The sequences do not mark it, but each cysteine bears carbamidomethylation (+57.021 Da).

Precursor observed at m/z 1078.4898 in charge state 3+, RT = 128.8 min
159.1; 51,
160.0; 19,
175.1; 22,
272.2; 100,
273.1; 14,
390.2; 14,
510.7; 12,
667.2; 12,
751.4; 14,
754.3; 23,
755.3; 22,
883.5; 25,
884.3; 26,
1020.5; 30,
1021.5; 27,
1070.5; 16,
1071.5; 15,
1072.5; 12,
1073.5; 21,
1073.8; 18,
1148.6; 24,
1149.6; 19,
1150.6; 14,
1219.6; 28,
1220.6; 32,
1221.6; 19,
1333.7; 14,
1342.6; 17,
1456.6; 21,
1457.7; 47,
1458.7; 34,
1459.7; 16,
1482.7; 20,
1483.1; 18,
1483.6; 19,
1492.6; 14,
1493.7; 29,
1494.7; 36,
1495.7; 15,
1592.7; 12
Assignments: 272.2 is b2 | 159.1 is W immonium | 1020.5 is y8 | 1219.6 is y10 | 883.5 is y7 | 1148.6 is y9 | 754.3 is y6 | 175.1 is y1 | 1456.6 is b14 | 1149.6 is y9 M+1 | 1070.5 is b10 | 751.4 is b7 | 390.2 is y3 | 1492.6 is y12 | 510.7 is y8²⁺ | 667.2 is y11²⁺ or y5
Sequences that fit:
* RN(deam)GMAGYYGVSLADWVCLAQHESNYNTR [85%]
Molecular formula: C139H205N41O45S2
Share of listed intensity explained: 45%
Protein match: Lysozyme C-2 (Lyz2, P08905)
Position in protein: 32-59

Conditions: The analysed material came from Mus musculus. Peptides were produced with trypsin as the protease. The fragment scans are low resolution (about ±0.5 m/z).